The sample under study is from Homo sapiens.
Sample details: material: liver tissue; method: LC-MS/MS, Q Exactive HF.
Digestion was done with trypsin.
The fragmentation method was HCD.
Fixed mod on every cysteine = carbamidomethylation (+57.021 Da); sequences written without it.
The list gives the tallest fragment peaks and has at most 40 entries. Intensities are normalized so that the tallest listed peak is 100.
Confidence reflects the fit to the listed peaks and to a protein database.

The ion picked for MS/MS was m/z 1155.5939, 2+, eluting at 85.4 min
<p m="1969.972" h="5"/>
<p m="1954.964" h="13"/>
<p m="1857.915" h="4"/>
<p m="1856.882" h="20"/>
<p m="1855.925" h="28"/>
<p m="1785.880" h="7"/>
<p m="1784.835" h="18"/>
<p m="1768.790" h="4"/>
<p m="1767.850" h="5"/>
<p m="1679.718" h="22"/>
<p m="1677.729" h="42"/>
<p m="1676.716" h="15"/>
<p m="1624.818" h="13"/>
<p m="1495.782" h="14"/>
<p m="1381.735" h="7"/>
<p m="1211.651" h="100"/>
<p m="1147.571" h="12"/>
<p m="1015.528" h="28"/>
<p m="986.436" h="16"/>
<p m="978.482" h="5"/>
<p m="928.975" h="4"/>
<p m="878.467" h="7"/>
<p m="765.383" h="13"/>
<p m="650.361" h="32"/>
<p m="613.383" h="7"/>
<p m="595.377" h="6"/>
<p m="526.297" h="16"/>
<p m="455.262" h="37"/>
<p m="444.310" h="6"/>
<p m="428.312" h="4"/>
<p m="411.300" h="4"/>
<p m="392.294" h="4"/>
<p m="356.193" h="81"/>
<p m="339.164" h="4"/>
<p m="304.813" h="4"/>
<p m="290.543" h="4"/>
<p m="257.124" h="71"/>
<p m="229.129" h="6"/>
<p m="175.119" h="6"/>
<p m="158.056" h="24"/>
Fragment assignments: 175.119 is y1, 650.361 is y5, 765.383 is y6, 878.467 is y7, 1015.528 is y8, 1211.651 is y10, 1381.735 is y12, 1495.782 is y13, 1624.818 is y14, 1855.925 is y16, 1954.964 is y17, 158.056 is b1, 257.124 is b2, 356.193 is b3, 455.262 is b4, 526.297 is b5, 986.436 is b9, 1767.850 is y15-NH3, 339.164 is b3-NH3, 1857.915 is b17-H2O, 229.129 is a2
Assignment: (carb)-NVVVACENGLPVHLDQSIFR, probability 90%
Mods: carbamylation on the N-terminus
Molecular formula: C100H160N30O31S
Calculated mass: 2309.1587 Da
Intensity explained: 73%
Neutral mass: 2309.173 Da